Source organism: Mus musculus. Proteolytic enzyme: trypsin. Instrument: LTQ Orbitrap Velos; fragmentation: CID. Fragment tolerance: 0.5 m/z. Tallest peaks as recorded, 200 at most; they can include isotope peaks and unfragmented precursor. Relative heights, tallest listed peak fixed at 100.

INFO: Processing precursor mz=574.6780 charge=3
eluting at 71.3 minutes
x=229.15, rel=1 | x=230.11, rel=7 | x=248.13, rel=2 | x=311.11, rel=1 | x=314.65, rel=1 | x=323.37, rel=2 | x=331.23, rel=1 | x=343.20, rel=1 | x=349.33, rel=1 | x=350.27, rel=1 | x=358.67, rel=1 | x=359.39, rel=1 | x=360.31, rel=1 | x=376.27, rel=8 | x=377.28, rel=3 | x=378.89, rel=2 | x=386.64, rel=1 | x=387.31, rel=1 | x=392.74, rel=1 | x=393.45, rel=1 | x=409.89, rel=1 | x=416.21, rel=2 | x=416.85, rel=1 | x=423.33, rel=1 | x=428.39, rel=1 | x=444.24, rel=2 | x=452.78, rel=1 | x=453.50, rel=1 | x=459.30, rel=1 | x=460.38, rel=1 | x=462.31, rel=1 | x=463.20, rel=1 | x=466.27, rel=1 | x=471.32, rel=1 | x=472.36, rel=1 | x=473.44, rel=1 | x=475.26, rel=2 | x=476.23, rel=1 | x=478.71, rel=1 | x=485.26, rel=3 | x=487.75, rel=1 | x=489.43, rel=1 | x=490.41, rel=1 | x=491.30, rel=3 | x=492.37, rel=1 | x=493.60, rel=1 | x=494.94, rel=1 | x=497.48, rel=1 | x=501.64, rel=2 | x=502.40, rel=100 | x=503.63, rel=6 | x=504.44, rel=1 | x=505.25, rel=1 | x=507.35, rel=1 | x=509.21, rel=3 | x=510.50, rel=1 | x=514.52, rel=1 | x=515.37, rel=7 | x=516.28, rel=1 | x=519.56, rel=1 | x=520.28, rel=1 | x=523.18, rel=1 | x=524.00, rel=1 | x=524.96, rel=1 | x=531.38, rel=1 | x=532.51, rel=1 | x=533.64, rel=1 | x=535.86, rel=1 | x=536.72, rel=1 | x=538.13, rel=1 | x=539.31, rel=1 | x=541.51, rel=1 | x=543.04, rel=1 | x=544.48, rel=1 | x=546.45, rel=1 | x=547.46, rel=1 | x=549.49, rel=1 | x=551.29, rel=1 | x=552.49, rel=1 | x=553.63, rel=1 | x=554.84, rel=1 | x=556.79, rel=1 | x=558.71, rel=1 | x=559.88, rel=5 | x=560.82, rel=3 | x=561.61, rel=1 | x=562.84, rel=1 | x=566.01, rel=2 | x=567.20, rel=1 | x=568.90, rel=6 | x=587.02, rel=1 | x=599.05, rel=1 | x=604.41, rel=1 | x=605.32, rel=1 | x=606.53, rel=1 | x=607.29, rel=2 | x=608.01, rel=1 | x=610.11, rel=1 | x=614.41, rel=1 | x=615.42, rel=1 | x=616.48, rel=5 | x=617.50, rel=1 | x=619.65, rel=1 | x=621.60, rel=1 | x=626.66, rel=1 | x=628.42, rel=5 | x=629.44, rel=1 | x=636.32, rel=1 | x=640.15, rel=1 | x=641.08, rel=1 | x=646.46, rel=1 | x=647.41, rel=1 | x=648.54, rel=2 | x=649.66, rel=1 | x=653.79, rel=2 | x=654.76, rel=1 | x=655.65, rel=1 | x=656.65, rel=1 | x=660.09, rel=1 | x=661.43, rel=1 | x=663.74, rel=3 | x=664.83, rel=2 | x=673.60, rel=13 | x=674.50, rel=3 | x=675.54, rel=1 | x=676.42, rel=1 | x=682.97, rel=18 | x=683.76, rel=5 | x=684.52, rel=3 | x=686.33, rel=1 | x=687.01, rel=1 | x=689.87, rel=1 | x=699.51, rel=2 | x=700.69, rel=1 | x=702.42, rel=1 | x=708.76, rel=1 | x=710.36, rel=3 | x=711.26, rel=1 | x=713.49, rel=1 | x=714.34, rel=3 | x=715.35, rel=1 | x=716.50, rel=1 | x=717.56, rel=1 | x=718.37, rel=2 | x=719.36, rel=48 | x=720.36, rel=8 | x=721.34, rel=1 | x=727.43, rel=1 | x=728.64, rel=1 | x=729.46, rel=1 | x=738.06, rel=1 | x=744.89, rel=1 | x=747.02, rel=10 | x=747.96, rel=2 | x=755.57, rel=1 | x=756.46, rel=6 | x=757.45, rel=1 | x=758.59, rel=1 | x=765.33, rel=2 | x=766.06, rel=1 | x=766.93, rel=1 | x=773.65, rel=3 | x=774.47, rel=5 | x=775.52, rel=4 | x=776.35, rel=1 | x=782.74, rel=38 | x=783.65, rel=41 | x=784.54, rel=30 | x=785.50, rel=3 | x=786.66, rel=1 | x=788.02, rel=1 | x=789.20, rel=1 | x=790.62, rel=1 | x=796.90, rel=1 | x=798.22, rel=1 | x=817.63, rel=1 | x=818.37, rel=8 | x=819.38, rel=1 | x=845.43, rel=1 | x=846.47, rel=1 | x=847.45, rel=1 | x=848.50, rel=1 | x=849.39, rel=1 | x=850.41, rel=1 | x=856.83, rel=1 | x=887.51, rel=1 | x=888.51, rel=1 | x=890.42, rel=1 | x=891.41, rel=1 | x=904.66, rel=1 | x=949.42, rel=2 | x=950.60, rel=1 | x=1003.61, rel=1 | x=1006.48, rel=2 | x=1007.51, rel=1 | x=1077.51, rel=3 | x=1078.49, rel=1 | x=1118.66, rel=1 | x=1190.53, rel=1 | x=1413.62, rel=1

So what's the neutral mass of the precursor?
1721.012 Da, the result of (m/z minus 1.00728) times 3.

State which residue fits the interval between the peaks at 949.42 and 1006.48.
Between the peaks lies a gap of 57.06, matching glycine (G), for which the residue mass is 57.02.

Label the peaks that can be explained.
  376.27 y1 +K(tmt)
  502.40 y7++
  559.88 y8++ +D
  616.48 y9++ +L
  673.60 y10++ +N
  491.30 b2 +(tmt)-FN
  719.36 b4 +LD
  818.37 b5 +V
  949.42 b6 +M
  1006.48 b7 +G
  1077.51 b8 +A
  515.37 y2-NH3
  628.42 y3-NH3
  699.51 y4-NH3
  756.46 y5-NH3
  492.37 b2 iso1
  516.28 y2-NH3 iso1
  629.44 y3-NH3 iso1
  700.69 y4-NH3 iso1
  720.36 b4 iso1
  757.45 y5-NH3 iso1
  819.38 b5 iso1
  950.60 b6 iso1
  1007.51 b7 iso1
  1078.49 b8 iso1

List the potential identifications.
(tmt)-FNLDVMGAIRK(tmt) (99%)